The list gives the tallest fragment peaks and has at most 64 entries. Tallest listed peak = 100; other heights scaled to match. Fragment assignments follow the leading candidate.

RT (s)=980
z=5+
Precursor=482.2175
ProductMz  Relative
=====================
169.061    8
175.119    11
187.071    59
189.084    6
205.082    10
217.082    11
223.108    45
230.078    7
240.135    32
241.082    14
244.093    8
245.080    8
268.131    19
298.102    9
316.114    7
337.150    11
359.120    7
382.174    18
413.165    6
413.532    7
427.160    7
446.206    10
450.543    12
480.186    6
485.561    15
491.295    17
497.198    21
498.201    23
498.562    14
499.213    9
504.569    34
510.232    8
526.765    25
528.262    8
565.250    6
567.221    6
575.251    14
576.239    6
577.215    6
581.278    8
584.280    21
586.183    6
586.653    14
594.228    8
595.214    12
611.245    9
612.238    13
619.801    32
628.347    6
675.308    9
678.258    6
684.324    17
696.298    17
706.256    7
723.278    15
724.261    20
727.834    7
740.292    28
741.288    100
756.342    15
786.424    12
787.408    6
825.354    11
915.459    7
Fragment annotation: y1 +R at 175.119, y4 +STK at 491.295, y5 +H at 628.347, y7 +GT at 786.424, y8 +E at 915.459, y9++ +H at 526.765, y10++ +D at 584.280, y11++ +A at 619.801, y11+++ at 413.532, y12++ +E at 684.324, y13++ +S at 727.834, y13+++ at 485.561, y14++ +G at 756.342, y14+++ at 504.569, y15+++ +A at 528.262, b4 at 510.232, b5 +A at 581.278, b6 +D at 696.298, b7 +E at 825.354, b7++ at 413.165, b13++ at 678.258, b14+++ +H at 498.201, y12-H2O++ at 675.308, b11-H2O++ at 576.239, b12-NH3++ at 612.238, a2 at 223.108, AD internal at 187.071, ST internal at 189.084, SE internal at 217.082, DE internal at 245.080, ADE-H2O internal at 298.102, ADE internal at 316.114, KMAD internal at 446.206
ID: SYKMADEAGSEADHEGTHSTKR - 0.99
Modified residues: none
Formula: C97H151N31O39S
Calculated mass: 2406.0506 Da
Error: +0.2 ppm
Matched intensity: 52%
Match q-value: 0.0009
Observed mass: 2406.051 Da
Residues the ladder does not order: S1-M4, G16-T17, S19-K21

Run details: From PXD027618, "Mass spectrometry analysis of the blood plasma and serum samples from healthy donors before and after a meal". This sample is of Homo sapiens origin. The sample: material: blood serum; clinical group: healthy; extract: endogenous peptides (below 10 kDa ultrafiltrate, C18 desalted). A protease was not used on the sample before the peptides were measured. The mass spectrometer was Q Exactive HF.